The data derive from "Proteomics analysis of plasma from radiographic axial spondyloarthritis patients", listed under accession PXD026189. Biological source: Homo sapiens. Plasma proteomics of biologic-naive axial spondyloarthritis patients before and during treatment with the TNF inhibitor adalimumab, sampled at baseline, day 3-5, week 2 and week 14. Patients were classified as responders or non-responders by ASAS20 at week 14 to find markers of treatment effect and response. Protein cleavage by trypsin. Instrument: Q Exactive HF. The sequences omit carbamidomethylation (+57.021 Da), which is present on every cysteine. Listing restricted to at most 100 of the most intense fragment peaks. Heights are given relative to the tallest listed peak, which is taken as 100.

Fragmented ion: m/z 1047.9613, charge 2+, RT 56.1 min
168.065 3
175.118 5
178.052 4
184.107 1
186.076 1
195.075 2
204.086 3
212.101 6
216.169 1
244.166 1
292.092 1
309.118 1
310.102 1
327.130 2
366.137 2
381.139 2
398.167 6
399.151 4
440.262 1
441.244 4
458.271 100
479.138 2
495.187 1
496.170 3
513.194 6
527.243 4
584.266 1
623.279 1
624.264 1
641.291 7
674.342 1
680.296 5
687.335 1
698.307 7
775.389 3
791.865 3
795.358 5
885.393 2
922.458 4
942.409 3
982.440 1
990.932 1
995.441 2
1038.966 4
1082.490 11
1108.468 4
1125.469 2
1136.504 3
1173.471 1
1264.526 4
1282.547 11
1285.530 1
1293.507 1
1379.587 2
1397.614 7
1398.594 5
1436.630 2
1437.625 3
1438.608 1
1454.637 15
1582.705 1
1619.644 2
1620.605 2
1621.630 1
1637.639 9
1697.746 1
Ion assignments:
| m/z | ion |
|---|---|
| 175.118 | y1 |
| 458.271 | y4 |
| 674.342 | y6 |
| 775.389 | y7 |
| 922.458 | y8 |
| 1082.490 | y9 |
| 1397.614 | y11 |
| 1454.637 | y12 |
| 1582.705 | y13 |
| 791.865 | y13^2 |
| 1697.746 | y14 |
| 942.409 | y16^2 |
| 990.932 | y17^2 |
| 212.101 | b2 |
| 327.130 | b3 |
| 398.167 | b4 |
| 513.194 | b5 |
| 641.291 | b6 |
| 698.307 | b7 |
| 795.358 | b8 |
| 1173.471 | b10 |
| 1637.639 | b14 |
| 440.262 | y4-18 |
| 441.244 | y4-17 |
| 1282.547 | y10-18 |
| 1379.587 | y11-18 |
| 1436.630 | y12-18 |
| 1437.625 | y12-17 |
| 982.440 | y17-17^2 |
| 195.075 | b2-17 |
| 309.118 | b3-18 |
| 310.102 | b3-17 |
| 381.139 | b4-17 |
| 495.187 | b5-18 |
| 496.170 | b5-17 |
| 623.279 | b6-18 |
| 624.264 | b6-17 |
| 680.296 | b7-18 |
| 1619.644 | b14-18 |
| 1620.605 | b14-17 |
| 184.107 | a2 |
| 1038.966 | precursor-18^2 |
| 399.151 | internal PDAD |
| 527.243 | internal PDADK |
| 584.266 | internal PDADKG |
Plausible peptides:
1) NPDADKGPW(+31.99)CFTTDPSVR, 90%
Calculated mass: 2093.9113 Da | Error: -1.5 ppm | Share of listed intensity explained: 85% | Cleavages seen: 14 of 17 | Source protein: Plasminogen (PLG, P00747) | Position in protein: 428-445 | Taxon: Homo sapiens | Order taken from the database: T13-D14, P15-V17